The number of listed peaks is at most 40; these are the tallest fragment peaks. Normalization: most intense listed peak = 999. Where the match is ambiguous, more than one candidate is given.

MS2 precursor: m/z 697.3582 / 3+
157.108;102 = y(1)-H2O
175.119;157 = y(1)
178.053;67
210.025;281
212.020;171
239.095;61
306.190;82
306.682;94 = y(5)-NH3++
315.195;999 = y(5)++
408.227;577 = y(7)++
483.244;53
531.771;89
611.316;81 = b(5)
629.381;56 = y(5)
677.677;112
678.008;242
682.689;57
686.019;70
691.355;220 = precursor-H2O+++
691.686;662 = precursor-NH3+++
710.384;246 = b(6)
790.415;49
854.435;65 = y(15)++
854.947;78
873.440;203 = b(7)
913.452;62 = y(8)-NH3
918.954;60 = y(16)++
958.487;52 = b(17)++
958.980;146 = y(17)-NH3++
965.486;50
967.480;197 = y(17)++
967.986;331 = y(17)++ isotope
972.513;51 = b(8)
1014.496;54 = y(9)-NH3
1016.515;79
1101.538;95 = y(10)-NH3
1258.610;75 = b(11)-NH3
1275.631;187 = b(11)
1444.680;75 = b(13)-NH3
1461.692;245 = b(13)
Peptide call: RPEEVVYVSTDADQGLRR
Posterior probability: 99%
Also possible: n/a
Elemental formula: C88H144N28O31; Share of listed intensity explained: 77%; Backbone bonds with an ion: 10 of 17

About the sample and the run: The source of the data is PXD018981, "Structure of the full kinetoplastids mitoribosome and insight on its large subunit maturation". The study covers Leishmania tarentolae and Trypanosoma cruzi cruzi. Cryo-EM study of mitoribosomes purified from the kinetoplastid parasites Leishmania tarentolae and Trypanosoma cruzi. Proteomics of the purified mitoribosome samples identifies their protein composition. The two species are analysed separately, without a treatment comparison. The enzyme used for digestion was trypsin. Instrument | Q Exactive.